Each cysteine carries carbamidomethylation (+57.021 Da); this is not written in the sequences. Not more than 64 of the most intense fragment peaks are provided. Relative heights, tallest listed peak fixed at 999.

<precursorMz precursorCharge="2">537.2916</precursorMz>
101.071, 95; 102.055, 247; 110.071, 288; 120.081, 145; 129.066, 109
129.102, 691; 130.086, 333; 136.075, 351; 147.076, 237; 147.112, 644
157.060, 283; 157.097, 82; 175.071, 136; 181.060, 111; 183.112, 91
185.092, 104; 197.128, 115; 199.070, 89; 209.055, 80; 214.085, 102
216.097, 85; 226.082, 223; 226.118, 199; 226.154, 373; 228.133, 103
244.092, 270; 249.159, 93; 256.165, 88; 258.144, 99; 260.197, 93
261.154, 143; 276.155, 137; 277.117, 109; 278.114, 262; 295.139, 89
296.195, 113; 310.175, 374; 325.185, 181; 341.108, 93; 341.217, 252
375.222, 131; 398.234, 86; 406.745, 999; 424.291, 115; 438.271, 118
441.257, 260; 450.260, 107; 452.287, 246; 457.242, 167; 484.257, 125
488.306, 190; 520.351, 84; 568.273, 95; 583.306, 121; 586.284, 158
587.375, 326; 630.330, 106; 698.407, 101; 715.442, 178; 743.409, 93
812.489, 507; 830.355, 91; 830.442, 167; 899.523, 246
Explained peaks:
| m/z | ion |
|---|---|
| 101.07 | Imm-Q |
| 102.06 | Imm-E |
| 129.10 | y1-H2O |
| 130.09 | y1-NH3 |
| 147.08 | a2 |
| 147.11 | y1 |
| 157.06 | b2-H2O |
| 157.10 | int. SP-CO |
| 175.07 | b2 |
| 185.09 | int. SP |
| 226.12 | int. PQ |
| 228.13 | int. QV |
| 244.09 | b3-H2O |
| 258.14 | y2-H2O |
| 276.16 | y2 |
| 325.19 | int. PQV |
| 341.22 | int. QVL |
| 375.22 | y3 |
| 398.23 | y7-NH3 2+ |
| 406.75 | y7 2+ |
| 438.27 | int. PQVL |
| 441.26 | y8-H2O 2+ |
| 450.26 | y8 2+ |
| 488.31 | y4 |
| 568.27 | b6-H2O |
| 586.28 | b6 |
| 587.38 | y5 |
| 698.41 | y6-NH3 |
| 715.44 | y6 |
| 812.49 | y7 |
| 899.52 | y8 |
Likeliest peptide: SSSPQVLVEK (prob. 0.90)
Modifications: none
Calculated monoisotopic mass: 1072.5764 Da
Error: -7.3 ppm
Explained intensity: 61%
Bond coverage: 8 of 9
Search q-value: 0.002
Termini: one end was not made by the enzyme
Residues whose order the peaks leave open: none

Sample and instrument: Enzyme used for proteolysis: trypsin. The technique used to fragment the peptides was HCD.